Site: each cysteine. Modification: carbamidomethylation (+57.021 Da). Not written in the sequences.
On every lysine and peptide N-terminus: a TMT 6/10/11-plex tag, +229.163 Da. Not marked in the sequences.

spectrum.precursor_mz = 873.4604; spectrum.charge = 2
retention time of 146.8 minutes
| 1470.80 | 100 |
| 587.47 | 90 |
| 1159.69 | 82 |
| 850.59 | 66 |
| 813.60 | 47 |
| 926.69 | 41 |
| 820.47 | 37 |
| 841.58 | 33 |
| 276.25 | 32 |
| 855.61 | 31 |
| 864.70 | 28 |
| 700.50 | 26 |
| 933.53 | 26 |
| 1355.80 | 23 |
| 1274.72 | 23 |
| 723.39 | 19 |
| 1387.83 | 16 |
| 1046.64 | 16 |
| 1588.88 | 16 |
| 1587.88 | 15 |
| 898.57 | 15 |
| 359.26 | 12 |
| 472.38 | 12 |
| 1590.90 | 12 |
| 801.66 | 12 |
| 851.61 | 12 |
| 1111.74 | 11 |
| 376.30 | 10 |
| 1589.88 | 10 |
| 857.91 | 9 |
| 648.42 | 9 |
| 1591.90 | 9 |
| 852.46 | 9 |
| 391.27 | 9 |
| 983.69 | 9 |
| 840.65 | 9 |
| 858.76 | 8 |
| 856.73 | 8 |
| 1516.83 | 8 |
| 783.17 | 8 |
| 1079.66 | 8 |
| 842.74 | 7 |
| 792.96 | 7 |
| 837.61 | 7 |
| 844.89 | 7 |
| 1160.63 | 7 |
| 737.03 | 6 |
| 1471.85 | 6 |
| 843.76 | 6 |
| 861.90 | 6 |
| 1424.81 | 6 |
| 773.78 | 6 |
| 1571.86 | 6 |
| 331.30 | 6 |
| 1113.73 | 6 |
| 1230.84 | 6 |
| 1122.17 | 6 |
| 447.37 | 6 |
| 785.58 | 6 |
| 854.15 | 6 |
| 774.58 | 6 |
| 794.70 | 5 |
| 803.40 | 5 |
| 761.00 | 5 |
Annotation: 1470.80 [b11] | 587.47 [b3] | 1159.69 [y10] | 813.60 [b5] | 926.69 [b6] | 820.47 [y7] | 276.25 [y2] | 864.70 [precursor-H2O++] | 700.50 [b4] | 933.53 [y8] | 1355.80 [b10] | 1274.72 [y11] | 1387.83 [y12] | 1046.64 [y9] | 359.26 [b1] | 472.38 [b2] | 1111.74 [b8] | 391.27 [y3] | 983.69 [b7] | 1160.63 [y10 M+1] | 1471.85 [b11 M+1] | 1571.86 [b12] | 331.30 [a1] | 785.58 [a5] | 803.40 [y7-NH3]
Proposed peptide: EIDLLLGQT[Formyl]DDTR
Estimated probability: 0.85
Modifications: formylation on T9; Precursor mass error: +0.9 ppm; Species: Homo sapiens; Observed mass: 1744.906 Da

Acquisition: The biological material was derived from Homo sapiens. Sample conditions: run type: fraction series; strain: Jurkat; material: cells; health: T-cell acute lymphoblastic leukemia cell line; time: 4 hours; tmt channels: vehicle (DMSO) x3, ALV1 1 µM, ALV2 1 µM; fraction: 17. Peptides were generated by digestion with trypsin. Instrument and fragmentation method: Orbitrap Fusion Lumos, CID. Fragments were measured at unit resolution, so match them within 0.5 m/z.